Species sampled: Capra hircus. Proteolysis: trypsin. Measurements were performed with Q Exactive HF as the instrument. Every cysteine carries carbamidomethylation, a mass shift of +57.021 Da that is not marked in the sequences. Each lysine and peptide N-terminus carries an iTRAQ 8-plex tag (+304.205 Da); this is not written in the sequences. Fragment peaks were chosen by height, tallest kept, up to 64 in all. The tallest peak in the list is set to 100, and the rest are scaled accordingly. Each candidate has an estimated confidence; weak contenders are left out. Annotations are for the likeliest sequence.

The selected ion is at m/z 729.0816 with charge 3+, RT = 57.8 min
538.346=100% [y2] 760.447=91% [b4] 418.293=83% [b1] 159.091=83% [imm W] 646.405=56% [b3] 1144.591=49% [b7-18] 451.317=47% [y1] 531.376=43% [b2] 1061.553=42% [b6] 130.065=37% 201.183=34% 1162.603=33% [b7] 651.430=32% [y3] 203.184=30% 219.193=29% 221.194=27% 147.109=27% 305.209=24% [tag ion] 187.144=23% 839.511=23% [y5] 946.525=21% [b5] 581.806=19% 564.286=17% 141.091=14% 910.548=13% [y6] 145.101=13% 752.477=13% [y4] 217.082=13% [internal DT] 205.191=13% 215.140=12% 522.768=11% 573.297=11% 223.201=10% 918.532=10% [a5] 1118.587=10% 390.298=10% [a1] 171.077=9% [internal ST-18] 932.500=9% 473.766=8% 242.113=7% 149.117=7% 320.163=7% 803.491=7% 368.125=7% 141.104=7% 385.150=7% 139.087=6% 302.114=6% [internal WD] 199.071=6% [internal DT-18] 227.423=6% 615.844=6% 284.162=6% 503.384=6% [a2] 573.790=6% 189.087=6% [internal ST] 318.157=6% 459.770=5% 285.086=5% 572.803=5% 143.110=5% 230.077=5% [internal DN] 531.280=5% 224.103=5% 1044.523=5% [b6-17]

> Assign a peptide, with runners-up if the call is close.
LLDNWDTLASTLSK
Conf.: confident

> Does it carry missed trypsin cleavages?
No, none.

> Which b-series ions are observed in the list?
b1, b2, b3, b4, b5, b6 and b7.

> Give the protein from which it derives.
Apolipoprotein A-I (APOA1, P15497, Bos taurus), residues 69 to 82; number of other genes with the same peptide: 5.